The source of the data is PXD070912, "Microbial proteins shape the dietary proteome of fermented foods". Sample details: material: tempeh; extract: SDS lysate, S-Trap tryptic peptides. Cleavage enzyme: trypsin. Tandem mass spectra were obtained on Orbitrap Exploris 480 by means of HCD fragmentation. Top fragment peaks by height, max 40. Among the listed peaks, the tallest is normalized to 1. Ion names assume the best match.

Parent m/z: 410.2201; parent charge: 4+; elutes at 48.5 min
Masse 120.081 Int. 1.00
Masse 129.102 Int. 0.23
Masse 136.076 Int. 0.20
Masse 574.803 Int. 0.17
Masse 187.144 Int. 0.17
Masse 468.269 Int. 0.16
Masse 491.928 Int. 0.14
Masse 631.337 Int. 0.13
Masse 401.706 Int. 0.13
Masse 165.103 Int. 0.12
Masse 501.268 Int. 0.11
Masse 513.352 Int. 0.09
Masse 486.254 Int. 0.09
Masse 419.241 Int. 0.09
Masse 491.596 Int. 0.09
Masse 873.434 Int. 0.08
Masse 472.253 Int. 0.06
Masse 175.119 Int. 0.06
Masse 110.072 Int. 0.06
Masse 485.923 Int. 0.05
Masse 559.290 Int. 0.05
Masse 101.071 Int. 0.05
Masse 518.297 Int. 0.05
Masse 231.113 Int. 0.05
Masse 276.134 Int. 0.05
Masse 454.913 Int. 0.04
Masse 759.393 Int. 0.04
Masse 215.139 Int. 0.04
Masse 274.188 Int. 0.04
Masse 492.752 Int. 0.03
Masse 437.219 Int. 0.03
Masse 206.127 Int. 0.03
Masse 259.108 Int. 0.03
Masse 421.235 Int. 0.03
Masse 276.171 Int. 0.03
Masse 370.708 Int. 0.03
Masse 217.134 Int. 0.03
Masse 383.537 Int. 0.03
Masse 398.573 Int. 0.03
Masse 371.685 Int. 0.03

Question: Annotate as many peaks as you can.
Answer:
* 175.12 = y1 +R
* 274.19 = y2 +V
* 206.13 = y3(2+) +H
* 468.27 = y4 +G
* 631.34 = y5 +Y
* 759.39 = y6 +Q
* 873.43 = y7 +N
* 437.22 = y7(2+)
* 501.27 = y8(2+) +K
* 574.80 = y9(2+) +F
* 383.54 = y9(3+)
* 421.24 = y10(3+) +L
* 454.91 = y11(3+) +T
* 276.13 = b2 +FQ
* 371.69 = y6-NH3(2+)
* 492.75 = y8-NH3(2+)
* 259.11 = b2-NH3
* 472.25 = b4-H2O
* 187.14 = int(TL-CO)
* 215.14 = int(TL)
* 276.17 = int(FK)
* 101.07 = imm(Q)
* 110.07 = imm(H)
* 120.08 = imm(F)
* 136.08 = imm(Y)

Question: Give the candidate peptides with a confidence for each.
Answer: FQTLFKNQYGHVR
Est. probability: 0.99

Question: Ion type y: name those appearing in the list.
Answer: y1, y2, y3, y4, y5, y6, y7, y8, y9, y10 and y11.